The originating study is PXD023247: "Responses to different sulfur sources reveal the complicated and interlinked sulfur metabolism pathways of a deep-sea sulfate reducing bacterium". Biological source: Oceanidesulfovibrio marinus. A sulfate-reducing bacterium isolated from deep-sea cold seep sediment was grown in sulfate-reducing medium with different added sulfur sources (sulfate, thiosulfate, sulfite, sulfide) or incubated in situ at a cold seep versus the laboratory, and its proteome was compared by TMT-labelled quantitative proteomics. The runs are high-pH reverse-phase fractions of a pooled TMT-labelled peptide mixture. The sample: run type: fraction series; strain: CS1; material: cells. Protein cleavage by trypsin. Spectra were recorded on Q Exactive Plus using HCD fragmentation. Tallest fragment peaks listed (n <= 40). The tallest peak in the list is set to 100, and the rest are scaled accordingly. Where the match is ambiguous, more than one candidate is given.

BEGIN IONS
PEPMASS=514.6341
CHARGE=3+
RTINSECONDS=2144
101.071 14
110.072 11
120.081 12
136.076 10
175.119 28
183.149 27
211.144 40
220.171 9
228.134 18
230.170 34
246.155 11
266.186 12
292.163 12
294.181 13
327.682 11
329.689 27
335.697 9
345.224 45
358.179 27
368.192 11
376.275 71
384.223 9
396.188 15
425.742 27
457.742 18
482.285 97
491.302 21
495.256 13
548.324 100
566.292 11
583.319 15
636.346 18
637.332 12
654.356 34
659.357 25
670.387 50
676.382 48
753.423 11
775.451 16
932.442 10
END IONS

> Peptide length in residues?
14 residues in total.

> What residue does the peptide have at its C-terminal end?
Lysine, i.e. K.

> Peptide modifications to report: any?
Yes, list a TMT 6/10/11-plex tag on K14.

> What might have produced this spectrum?
QGAGVVAAIVQGDK(tmt)
Probability: 0.99

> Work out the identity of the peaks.
a1 at 101.071, int. VQ at 228.134, cleaved tag at 230.170, y2++ at 246.155, y4-H2O++ at 329.689, y1 at 376.275, b5-NH3 at 396.188, y2 at 491.302, b6-NH3 at 495.256, y3 at 548.324, b7-NH3 at 566.292, b7 at 583.319, b8-H2O at 636.346, b8-NH3 at 637.332, b8 at 654.356, y4-NH3 at 659.357, y12-NH3++ at 670.387, y4 at 676.382, y5 at 775.451

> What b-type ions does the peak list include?
b7 and b8.

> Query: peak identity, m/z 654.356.
The m/z 654.356 peak is b8, meaning the first 8 residues (QGAGVVAA), charge 1+.

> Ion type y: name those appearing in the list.
y1, y2, y3, y4 and y5.